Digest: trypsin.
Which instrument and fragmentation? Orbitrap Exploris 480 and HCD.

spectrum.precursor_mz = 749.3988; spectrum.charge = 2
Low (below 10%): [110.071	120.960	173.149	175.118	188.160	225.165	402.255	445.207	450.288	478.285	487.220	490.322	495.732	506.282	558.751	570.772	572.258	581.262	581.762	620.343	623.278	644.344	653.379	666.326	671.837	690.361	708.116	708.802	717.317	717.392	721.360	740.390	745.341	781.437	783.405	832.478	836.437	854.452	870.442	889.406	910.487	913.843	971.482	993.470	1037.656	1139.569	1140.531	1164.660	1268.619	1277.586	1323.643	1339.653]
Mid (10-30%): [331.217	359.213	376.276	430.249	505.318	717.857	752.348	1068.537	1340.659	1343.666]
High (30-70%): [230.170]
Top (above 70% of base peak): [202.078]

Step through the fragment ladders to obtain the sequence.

With a charge of 2+, the precursor at m/z 749.3988 amounts to 1496.783 Da as a neutral molecule.

y ions read from the C-terminal end; the starting point is water plus a proton (19.018):
y1 376.276: +357.258 = K(+229.16)
y2 505.318: +129.042 = E
y3 620.343: +115.025 = D
y4 783.405: +163.062 = Y
y5 870.442: +87.037 = S
y6 971.482: +101.040 = T
y7 1068.537: +97.055 = P
y8 1139.569: +71.032 = A
From the last y ion up to MH+: 358.22 = E with the terminal +229.16

The b series goes from the N-terminus, and its starting value is a proton (1.007):
b1 359.213: +358.206 = E with the terminal +229.16
b2 430.249: +71.036 = A
b 993.470: +563.221 = a gap of unknown composition
Final b -> MH+ less water: 486.31 = a mass that would fit E + K(+229.16)

The assignment is (tmt)-EAPTSYDEK(tmt), and calculation gives its mass as 1496.776 Da.

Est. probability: 99%
Explained peaks: 230.170 (whole tag), 331.217 (a1), 359.213 (b1), 376.276 (y1), 402.255 (a2), 430.249 (b2), 505.318 (y2), 620.343 (y3), 740.390 (p-18^2+), 783.405 (y4), 870.442 (y5), 971.482 (y6), 993.470 (b7), 1068.537 (y7), 1139.569 (y8)